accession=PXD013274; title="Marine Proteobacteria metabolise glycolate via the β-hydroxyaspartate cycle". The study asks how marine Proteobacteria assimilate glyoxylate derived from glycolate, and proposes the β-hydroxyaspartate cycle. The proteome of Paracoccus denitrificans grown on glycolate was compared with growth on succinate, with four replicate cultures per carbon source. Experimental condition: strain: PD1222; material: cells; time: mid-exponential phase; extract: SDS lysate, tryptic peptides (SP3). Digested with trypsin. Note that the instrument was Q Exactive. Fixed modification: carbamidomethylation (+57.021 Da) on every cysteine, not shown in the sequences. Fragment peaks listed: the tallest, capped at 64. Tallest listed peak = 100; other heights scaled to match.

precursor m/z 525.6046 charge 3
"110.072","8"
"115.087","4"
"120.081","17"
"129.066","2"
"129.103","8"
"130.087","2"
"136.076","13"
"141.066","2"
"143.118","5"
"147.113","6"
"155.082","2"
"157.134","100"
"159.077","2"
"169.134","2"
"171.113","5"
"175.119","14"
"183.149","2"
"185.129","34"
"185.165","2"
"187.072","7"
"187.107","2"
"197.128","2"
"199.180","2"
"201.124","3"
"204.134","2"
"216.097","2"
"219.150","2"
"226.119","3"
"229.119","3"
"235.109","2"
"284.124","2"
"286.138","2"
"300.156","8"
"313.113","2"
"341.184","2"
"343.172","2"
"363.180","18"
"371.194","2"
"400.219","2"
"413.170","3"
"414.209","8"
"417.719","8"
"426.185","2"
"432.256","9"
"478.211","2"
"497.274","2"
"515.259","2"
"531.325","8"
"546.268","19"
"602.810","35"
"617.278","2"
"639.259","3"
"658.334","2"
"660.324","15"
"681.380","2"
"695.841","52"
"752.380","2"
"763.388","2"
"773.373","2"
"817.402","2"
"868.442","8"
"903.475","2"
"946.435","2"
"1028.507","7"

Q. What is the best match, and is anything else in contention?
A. AIADLGAESIRDMGR 0.99

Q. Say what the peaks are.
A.
- 129.066: GA internal
- 143.118: LG-CO internal
- 157.134: a2
- 159.077: AD-CO internal
- 171.113: LG internal
- 175.119: y1
- 185.129: b2
- 187.072: AD internal
- 201.124: SI internal
- 229.119: DL internal
- 286.138: DLG internal
- 300.156: IAD internal
- 363.180: y3
- 371.194: b4
- 417.719: y7^2
- 478.211: y4
- 546.268: y10^2
- 602.810: y11^2
- 617.278: y5-NH3
- 660.324: y12^2
- 695.841: y13^2
- 752.380: y14^2
- 817.402: y7-NH3
- 946.435: y8-NH3

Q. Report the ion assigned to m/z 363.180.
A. m/z 363.180 = y3; the last 3 residues (MGR), charge 1+.

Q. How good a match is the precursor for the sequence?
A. Theoretical m/z 525.6034; mass error +2.4 ppm.

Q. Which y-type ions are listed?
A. y1, y3, y4, y7, y10, y11, y12, y13 and y14.